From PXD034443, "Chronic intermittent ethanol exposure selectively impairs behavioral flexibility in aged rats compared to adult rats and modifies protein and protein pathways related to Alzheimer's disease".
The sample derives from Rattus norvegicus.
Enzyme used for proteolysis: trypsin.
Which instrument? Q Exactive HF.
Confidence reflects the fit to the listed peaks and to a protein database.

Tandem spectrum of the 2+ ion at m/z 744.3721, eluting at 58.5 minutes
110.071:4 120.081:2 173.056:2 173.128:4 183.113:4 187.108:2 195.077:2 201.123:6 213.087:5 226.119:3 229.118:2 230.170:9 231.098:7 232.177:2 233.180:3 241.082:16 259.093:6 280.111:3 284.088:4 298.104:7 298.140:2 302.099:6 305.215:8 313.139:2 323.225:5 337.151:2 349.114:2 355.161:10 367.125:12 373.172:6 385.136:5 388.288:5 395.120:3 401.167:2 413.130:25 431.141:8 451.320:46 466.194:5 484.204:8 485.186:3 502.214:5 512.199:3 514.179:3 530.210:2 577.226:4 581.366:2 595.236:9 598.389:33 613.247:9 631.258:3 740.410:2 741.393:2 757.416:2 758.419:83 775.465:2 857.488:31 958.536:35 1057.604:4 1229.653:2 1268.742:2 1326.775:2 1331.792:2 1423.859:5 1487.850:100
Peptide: EEGDVTVC[+57.0215]FK[+304.2071] (0.99)
Mods: carbamidomethylation on C8 and a TMTpro tag on K10; Elemental formula: C58[13C]7H103N13[15N]2O22S; Error: -0.1 ppm; Intensity explained: 62%; From protein: Dynactin subunit 4 (Dctn4, Q9QUR2); Protein's organism: Rattus norvegicus; Observed mass: 1486.730 Da; Stretches of unproven order: G3-D4
Identified fragments: 451.32 (y1); 598.39 (y2); 758.42 (y3); 857.49 (y4); 958.54 (y5); 1057.60 (y6); 1229.65 (y8); 259.09 (b2); 431.14 (b4); 530.21 (b5); 631.26 (b6); 581.37 (y2-NH3); 740.41 (y3-H2O); 741.39 (y3-NH3); 241.08 (b2-H2O); 298.10 (b3-H2O); 413.13 (b4-H2O); 512.20 (b5-H2O); 613.25 (b6-H2O); 231.10 (a2); 502.21 (a5); 173.06 (int(GD)); 173.13 (int(VT-CO)); 183.11 (int(VT-H2O)); 201.12 (int(VT)); 284.09 (int(EGD-H2O)); 302.10 (int(EGD)); 373.17 (int(GDVT)); 401.17 (int(EGDV)); 120.08 (immonium F); 305.22 (intact tag)